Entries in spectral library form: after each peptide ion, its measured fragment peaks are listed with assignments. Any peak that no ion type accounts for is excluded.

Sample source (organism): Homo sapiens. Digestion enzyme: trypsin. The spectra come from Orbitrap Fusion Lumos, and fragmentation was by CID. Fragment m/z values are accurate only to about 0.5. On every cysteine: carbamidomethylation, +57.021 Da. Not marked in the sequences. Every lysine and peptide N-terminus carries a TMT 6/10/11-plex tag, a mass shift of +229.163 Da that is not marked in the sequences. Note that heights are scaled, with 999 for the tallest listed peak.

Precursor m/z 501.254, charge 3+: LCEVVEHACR
    959.6, 298 = b6
    830.5, 407 = b5
    772.4, 48 = y6 13C
    771.4, 406 = y6
    732.5, 56 = b4 13C
    731.4, 986 = b4
    673.2, 258 = y5 13C
    672.3, 850 = y5
    664.3, 76 = b9^2+
    654.3, 79 = y5-H2O
    632.4, 873 = b3
    584.4, 142 = b8^2+
    548.9, 326 = b7^2+
    544.3, 162 = y4 13C
    543.3, 999 = y4
    495.4, 492 = p-H2O^3+
    480.4, 68 = b6^2+
    475.4, 248 = a2
    435.8, 295 = y7^2+
    406.2, 560 = y3
    386.3, 284 = y6^2+
    343.2, 140 = b1
    336.7, 167 = y5^2+
    335.2, 159 = y2
    272.2, 390 = y4^2+
    175.1, 53 = y1
Assignment confidence: secure

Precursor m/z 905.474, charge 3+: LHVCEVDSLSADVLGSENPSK
    1078.5, 696 = b18^2+
    1060.7, 185 = y8
    1043.5, 67 = y8-NH3
    1021.4, 447 = b17^2+
    947.7, 747 = y7
    931.5, 62 = y7-NH3 13C
    930.5, 121 = y7-NH3
    890.7, 209 = y6
    884.9, 763 = b14^2+
    828.3, 999 = b13^2+
    803.6, 182 = y5
    786.6, 75 = y5-NH3
    778.7, 700 = b12^2+
    712.2, 201 = b11-H2O^2+
    675.4, 259 = y4 13C
    674.5, 540 = y4
    585.5, 45 = b8^2+
    561.4, 281 = y3 13C
    560.4, 776 = y3
    463.4, 68 = y2
    376.3, 88 = y1
Assignment confidence: secure

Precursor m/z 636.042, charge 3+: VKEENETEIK
    1091.6, 97 = y7
    962.6, 240 = y6
    944.7, 64 = b4
    848.7, 125 = y5
    789.5, 370 = y9^2+
    766.0, 337 = b9^2+
    719.5, 538 = y4
    709.4, 999 = b8^2+
    644.8, 122 = b7^2+
    630.2, 935 = p-H2O^3+
    618.4, 399 = y3
    594.4, 934 = b6^2+
    529.9, 465 = b5^2+
    490.3, 105 = y2 13C
    489.4, 474 = y2
    472.9, 469 = b4^2+ or y6-H2O^2+
    408.3, 325 = b3^2+
    376.3, 403 = y1
    329.4, 86 = b1
    301.3, 67 = a1
Assignment confidence: secure

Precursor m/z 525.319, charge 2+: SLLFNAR
    876.6, 32 = b6 13C
    875.6, 586 = b6
    857.6, 55 = b6-H2O
    847.6, 72 = a6
    805.5, 41 = b5 13C
    804.6, 706 = b5
    776.6, 52 = a5
    733.5, 365 = y6
    691.5, 31 = b4 13C
    690.5, 685 = b4
    662.5, 76 = a4
    620.4, 289 = y5
    543.5, 999 = b3
    516.5, 931 = p-H2O^2+
    515.5, 71 = a3
    508.4, 104 = y4 13C
    507.4, 326 = y4
    490.3, 75 = y4-NH3
    430.4, 404 = b2
    412.4, 59 = b2-H2O
    402.5, 129 = a2
    360.3, 61 = y3
    343.2, 164 = y3-NH3
    317.3, 235 = b1
    289.2, 72 = a1
    246.2, 45 = y2
    229.2, 87 = y2-NH3
    175.2, 187 = y1
Assignment confidence: secure